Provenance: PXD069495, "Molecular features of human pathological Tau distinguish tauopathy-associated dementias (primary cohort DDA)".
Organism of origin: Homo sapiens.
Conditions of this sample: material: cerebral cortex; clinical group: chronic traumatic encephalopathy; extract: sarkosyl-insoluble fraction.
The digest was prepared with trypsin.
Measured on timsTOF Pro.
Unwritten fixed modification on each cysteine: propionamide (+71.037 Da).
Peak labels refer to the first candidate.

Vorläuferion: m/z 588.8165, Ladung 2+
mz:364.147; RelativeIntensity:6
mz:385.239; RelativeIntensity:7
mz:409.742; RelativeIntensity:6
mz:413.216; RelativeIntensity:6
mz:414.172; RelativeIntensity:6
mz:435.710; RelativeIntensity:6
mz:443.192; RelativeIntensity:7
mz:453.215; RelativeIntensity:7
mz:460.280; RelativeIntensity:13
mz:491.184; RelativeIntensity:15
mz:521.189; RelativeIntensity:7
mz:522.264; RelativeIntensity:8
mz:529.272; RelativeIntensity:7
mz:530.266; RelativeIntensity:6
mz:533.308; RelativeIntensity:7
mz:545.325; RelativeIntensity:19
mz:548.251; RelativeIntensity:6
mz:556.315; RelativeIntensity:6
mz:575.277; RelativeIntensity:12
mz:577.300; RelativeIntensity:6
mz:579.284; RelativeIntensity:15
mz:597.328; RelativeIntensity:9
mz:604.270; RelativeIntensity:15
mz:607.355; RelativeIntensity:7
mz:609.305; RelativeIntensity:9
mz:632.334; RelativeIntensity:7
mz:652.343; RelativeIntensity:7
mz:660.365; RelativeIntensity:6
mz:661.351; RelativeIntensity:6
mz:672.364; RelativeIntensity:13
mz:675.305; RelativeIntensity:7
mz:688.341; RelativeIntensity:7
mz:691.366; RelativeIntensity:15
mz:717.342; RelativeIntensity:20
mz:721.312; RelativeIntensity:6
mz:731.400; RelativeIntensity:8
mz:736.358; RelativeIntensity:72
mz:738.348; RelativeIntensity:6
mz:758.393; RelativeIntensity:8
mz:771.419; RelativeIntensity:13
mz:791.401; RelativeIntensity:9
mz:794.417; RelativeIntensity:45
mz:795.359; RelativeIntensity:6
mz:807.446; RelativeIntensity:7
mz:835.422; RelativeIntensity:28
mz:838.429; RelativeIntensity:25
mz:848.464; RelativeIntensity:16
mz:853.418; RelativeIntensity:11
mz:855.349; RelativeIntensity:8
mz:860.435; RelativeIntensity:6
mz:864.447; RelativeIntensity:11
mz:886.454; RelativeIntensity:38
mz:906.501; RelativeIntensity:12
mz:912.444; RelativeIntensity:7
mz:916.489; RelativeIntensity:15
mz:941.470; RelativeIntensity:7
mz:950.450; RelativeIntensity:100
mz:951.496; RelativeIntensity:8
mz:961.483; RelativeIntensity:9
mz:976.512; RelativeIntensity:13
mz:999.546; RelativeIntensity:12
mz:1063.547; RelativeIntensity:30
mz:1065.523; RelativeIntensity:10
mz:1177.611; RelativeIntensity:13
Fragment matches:
460.280 → y4
491.184 → int DVM(ox)E
717.342 → b6
736.358 → y6
835.422 → y7
886.454 → y8-CH4SO
950.450 → y8
1063.547 → y9
Interpretation: LLDVM(ox)ELAEK 98%
Modifications: oxidation on M5
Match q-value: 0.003
Source protein: Dystonin (DST, Q03001)
Position in protein: 6153-6162
Taxon: Homo sapiens
Precursor neutral mass: 1175.618 Da
Order not shown by the fragments: M5-E6, L7-K10